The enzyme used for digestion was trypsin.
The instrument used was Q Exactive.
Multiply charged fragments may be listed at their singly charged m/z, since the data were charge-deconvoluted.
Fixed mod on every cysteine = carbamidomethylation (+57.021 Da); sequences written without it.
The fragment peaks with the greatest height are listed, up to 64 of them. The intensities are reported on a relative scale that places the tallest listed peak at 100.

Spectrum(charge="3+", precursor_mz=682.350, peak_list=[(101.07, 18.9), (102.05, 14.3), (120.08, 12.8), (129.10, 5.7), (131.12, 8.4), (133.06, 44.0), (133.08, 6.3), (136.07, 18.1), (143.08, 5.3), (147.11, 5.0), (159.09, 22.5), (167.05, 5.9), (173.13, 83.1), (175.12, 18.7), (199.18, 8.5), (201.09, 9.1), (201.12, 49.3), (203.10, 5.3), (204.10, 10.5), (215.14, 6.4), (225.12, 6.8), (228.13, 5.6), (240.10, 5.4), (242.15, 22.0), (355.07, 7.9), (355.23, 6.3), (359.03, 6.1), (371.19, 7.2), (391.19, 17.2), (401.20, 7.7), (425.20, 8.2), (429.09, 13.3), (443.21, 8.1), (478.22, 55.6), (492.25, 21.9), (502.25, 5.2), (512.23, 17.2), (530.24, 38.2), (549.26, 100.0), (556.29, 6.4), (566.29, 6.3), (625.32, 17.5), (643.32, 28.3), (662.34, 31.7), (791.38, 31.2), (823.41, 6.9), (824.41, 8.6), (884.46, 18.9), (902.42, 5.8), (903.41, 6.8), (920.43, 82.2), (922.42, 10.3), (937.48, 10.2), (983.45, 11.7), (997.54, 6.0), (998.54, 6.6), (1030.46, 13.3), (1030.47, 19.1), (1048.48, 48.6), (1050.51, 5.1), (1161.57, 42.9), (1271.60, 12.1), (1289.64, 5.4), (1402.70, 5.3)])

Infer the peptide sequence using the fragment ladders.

A neutral mass of 2044.028 Da follows from the precursor at m/z 682.350 with charge 3+.

The y series is read from the C-terminus and starts from water plus a proton (19.018):
y1 175.12: +156.10 = R
y3 391.19: +216.07 = maybe D + T, or E + S; order not shown
y4 478.22: +87.03 = S
y5 549.26: +71.04 = A
y6 662.34: +113.08 = L/I
y7 791.38: +129.04 = E
y8 920.43: +129.05 = E
y9 1048.48: +128.05 = Q
y10 1161.57: +113.09 = L/I
y11 1289.64: +128.07 = Q
Final y -> MH+: 755.40 = an unresolved gap

b series, read from the N-terminus, beginning at a proton (1.007):
b2 201.12: +200.11 = maybe L/I + S, or T + V; order not shown
b4 401.20: +200.08 = maybe A + E; order not shown
b5 530.24: +129.04 = E
b6 643.32: +113.08 = L/I
b8 884.46: +241.14 = maybe L/I + Q; order not shown
b9 997.54: +113.08 = L/I

Joining the ladders at b 643.32 and y 1289.64: 113.08 = L/I

Result: (200.11 Da)(200.08 Da)ELLQLQEELAS(216.07 Da)R, incomplete where a mass is shown. I and L are not distinguished.

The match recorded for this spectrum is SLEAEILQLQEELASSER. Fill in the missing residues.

200.11: SL, 200.116 by calculation
200.08: EA, 200.080 by calculation
216.07: SE, 216.075 by calculation
The peptide's calculated mass is 2044.032 Da.

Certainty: 99%
Ions assigned: 101.07: imm. Q | 102.05: imm. E | 173.13: a2 | 175.12: y1 | 201.09: int EA | 201.12: b2 | 242.15: int LQ | 355.23: int ILQ | 371.19: int LQE | 391.19: y3 | 401.20: b4 | 443.21: int LEAE | 478.22: y4 | 502.25: a5 | 512.23: b5-18 | 530.24: b5 | 549.26: y5 | 625.32: b6-18 | 643.32: b6 | 662.34: y6 | 791.38: y7 | 884.46: b8 | 902.42: y8-18 | 903.41: y8-17 | 920.43: y8 | 997.54: b9 | 998.54: b9 13C | 1030.47: y9-18 | 1048.48: y9 | 1161.57: y10 | 1271.60: y11-18 | 1289.64: y11 | 1402.70: y12